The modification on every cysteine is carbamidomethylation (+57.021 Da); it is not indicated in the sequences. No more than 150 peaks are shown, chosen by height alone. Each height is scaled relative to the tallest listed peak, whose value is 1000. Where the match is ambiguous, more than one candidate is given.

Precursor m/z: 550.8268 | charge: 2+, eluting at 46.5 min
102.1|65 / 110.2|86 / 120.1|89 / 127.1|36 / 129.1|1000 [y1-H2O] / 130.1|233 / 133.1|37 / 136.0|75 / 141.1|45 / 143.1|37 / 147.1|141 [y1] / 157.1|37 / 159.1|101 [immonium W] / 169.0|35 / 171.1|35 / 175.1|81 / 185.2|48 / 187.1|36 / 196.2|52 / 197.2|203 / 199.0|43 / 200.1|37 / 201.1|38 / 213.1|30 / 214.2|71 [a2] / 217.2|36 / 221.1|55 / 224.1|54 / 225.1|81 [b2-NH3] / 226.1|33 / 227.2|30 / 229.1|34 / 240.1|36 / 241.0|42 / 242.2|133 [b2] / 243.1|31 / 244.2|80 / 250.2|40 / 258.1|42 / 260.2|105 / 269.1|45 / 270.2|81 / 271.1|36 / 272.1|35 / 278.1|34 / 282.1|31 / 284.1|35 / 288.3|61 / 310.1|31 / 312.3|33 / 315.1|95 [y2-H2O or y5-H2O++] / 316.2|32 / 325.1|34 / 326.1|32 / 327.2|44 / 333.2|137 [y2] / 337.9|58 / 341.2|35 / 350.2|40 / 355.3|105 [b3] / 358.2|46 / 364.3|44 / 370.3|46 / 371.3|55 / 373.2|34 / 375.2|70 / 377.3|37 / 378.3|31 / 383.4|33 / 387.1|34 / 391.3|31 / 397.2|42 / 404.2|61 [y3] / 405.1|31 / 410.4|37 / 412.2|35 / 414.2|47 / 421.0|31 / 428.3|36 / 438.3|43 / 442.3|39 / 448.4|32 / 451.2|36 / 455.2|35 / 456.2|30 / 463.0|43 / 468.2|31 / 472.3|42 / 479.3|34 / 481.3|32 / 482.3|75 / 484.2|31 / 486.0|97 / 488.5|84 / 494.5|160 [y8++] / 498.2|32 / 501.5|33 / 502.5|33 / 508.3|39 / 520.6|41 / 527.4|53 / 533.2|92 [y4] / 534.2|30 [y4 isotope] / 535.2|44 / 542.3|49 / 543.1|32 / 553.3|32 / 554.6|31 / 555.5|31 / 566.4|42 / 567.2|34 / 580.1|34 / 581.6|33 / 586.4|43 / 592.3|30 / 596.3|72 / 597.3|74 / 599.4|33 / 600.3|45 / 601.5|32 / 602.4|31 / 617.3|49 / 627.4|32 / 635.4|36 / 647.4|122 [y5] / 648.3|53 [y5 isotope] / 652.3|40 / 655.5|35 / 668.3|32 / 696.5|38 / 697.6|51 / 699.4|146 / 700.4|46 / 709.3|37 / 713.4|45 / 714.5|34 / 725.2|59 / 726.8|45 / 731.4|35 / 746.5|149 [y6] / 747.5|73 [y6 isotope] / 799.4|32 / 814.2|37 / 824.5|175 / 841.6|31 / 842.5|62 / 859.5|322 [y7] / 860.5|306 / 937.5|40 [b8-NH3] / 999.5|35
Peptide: LKLVNEAWK [99%]
PTMs: none; Molecular formula: C52H85N13O13; Calculated mass: 1099.6390 Da; Share of listed intensity explained: 31%; Cleavages seen: 8 of 8; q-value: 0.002; Source protein: Transcription factor A, mitochondrial (Tfam, P40630); Location: 181-189; Precursor neutral mass: 1099.639 Da; Order not fixed by the main ion series: none

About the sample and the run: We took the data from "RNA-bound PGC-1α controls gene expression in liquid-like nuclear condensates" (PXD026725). Material from Mus musculus was analysed. The protease used was trypsin. MS2 resolution: low (0.5 m/z tolerance).